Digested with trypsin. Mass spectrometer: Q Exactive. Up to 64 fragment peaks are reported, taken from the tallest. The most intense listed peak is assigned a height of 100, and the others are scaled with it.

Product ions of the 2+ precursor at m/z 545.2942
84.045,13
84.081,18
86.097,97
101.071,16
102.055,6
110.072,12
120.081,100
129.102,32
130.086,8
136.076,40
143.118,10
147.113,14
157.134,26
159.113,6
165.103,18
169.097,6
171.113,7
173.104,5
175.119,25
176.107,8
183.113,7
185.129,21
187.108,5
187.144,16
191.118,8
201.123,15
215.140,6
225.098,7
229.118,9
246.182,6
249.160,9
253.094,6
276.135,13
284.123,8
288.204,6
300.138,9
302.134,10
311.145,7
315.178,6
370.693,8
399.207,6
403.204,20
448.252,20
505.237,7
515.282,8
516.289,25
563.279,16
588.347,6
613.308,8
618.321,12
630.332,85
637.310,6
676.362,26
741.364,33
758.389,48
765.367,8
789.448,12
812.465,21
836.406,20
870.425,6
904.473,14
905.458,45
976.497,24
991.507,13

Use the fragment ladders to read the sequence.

The precursor has m/z 545.2942 and charge 2+, which gives a neutral mass of 1088.574 Da.

Stepping through the y ions from the C-terminus, beginning from water plus a proton (19.018):
y1 175.119: +156.101 = R
y3 403.204: +228.085 = a gap (could be M + P, or N + N, in either order)
y4 516.289: +113.085 = L/I
y5 630.332: +114.043 = N
y6 758.389: +128.057 = Q
y7 905.458: +147.069 = F
y8 976.497: +71.039 = A
Interval from the last y ion to the full peptide (MH+): 113.08 = L/I

From these steps alone: LAFQNL{228.085}R. L is written for L/I.

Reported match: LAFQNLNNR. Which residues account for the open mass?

NN accounts for the 228.085 gap (calc. 228.086).
Its calculated mass is 1088.573 Da, and the precursor gives 1088.574.

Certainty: firm
Labelled peaks:
175.119: y1
403.204: y3
516.289: y4
630.332: y5
758.389: y6
905.458: y7
976.497: y8
185.129: b2
613.308: y5-NH3
741.364: y6-NH3
157.134: a2
276.135: internal FQ
84.045: imm. Q-NH3
86.097: imm. L/I
101.071: imm. Q
120.081: imm. F